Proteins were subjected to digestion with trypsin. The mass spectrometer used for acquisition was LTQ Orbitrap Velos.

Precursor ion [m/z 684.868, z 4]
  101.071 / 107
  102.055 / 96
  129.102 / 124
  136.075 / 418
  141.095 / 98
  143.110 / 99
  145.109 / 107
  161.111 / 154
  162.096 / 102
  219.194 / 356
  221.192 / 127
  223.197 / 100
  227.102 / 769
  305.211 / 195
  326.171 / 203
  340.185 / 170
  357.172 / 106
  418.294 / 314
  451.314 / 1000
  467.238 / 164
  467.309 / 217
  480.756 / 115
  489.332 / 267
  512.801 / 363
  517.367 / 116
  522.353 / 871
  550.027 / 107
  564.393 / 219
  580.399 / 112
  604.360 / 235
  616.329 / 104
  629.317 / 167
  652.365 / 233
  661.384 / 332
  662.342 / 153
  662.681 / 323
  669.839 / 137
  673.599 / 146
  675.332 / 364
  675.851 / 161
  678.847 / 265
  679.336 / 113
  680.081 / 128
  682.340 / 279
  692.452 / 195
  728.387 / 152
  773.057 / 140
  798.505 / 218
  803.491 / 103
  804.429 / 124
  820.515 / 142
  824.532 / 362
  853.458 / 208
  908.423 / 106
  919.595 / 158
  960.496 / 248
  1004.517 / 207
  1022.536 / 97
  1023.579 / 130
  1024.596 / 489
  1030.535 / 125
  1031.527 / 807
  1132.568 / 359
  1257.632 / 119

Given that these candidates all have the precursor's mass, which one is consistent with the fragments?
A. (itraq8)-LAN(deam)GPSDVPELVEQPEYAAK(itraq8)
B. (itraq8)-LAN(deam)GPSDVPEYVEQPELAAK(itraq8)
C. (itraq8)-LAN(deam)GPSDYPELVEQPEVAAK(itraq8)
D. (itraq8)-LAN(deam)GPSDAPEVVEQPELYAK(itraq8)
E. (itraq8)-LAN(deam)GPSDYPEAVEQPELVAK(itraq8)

D ((itraq8)-LAN(deam)GPSDAPEVVEQPELYAK(itraq8)).

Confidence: 99%
Ion assignments:
101.071: imm(Q)
102.055: imm(E)
136.075: imm(Y)
305.211: tag ion
326.171: int PEV
340.185: int PEL
418.294: b1
451.314: y1
489.332: b2
512.801: y6²⁺
522.353: y2
604.360: b3
661.384: b4
682.340: int PEVVEQ
798.505: y4
853.458: y12²⁺
960.496: b7
1024.596: y6
1031.527: b8
1257.632: b10